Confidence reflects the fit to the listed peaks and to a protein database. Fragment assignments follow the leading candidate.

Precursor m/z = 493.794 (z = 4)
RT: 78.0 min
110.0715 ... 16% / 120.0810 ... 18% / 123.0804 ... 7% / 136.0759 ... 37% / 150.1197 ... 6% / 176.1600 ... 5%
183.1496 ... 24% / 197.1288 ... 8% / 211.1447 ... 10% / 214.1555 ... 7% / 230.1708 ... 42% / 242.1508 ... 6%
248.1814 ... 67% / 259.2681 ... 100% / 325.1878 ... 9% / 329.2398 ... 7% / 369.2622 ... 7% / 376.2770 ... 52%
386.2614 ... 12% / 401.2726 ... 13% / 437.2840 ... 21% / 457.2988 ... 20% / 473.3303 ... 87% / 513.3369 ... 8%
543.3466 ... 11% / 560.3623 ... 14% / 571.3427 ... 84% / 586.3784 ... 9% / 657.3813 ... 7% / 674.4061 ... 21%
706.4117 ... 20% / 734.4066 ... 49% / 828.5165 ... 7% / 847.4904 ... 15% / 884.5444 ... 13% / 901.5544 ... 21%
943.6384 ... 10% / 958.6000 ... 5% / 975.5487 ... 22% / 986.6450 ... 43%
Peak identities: y1 +K[TMT6plex] 376.2770 | y2 +P 473.3303 | y3 +S 560.3623 | y4 +N 674.4061 | y6 +PI 884.5444 | b1 +[TMT6plex]-V 329.2398 | b2 +G 386.2614 | b3 +A 457.2988 | b4 +N 571.3427 | b5 +Y 734.4066 | b6 +L 847.4904 | b7 +Q 975.5487 | y4-NH3 657.3813 | a4 543.3466 | a5 706.4117 | LP-CO internal 183.1496 | LP internal 211.1447 | LQ-CO internal 214.1555 | LQ internal 242.1508 | PIN internal 325.1878 | immonium Y 136.0759 | intact tag 230.1708
Matches:
1. [TMT6plex]-VGANYLQLPINSPK[TMT6plex], confident, 99%
PTMs: a TMT 6/10/11-plex tag on the N-terminus and a TMT 6/10/11-plex tag on K14; Explained intensity: 60%; Protein: Catalase X (katX, P94377); Protein's organism: Bacillus subtilis; Stretches of unproven order: P9-I10

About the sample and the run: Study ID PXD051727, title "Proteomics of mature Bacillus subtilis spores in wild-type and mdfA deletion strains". The origin of the sample is Bacillus subtilis PY79. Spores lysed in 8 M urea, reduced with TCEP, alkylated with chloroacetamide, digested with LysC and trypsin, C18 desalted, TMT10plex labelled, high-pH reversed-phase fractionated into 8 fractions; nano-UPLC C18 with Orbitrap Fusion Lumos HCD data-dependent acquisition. Recorded for this sample: strain: PY79; material: mature spores; extract: high pH reversed-phase peptide fraction; fraction: 7. Protein digestion was performed with trypsin.